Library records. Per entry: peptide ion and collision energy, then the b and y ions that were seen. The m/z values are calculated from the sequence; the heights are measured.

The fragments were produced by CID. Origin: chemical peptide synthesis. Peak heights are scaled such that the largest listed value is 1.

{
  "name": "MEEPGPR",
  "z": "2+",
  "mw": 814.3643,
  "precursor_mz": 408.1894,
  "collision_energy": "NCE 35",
  "mz_values": [213.627,261.090,272.172,329.193,390.133,426.246,555.289,684.331],
  "intensity_values": [0.01,0.53,0.01,0.04,0.54,1.00,0.83,0.26],
  "assignment": ["y4++","b2","y2","y3","b3","y4","y5","y6"]
}

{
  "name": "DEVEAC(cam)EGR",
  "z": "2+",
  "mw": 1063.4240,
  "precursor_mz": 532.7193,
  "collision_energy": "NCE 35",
  "mz_values": [175.119,232.140,245.077,344.145,361.183,410.685,473.188,475.206,521.214,544.225,592.251,704.256,721.293,820.362,833.298,890.320],
  "intensity_values": [0.03,0.07,0.55,0.36,0.13,0.38,0.31,0.08,0.40,0.12,0.59,0.10,1.00,0.60,0.06,0.04],
  "assignment": ["y1","y2","b2","b3","y3","y7++","b4","y8++","y4","b5","y5","b6","y6","y7","b7","b8"]
}

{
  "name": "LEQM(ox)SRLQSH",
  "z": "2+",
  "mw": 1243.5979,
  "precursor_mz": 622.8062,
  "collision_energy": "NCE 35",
  "mz_values": [243.134,371.193,437.714,484.251,501.743,518.228,545.271,566.264,605.260,640.353,727.385,761.361,874.445,1002.504,1089.536],
  "intensity_values": [0.47,0.20,0.07,0.27,0.80,0.13,0.13,0.27,0.60,0.13,0.33,0.27,0.47,1.00,0.67],
  "assignment": ["b2","b3","y7++","y4","y8++","b4","b9++","y9++","b5","y5","y6","b6","b7","b8","b9"]
}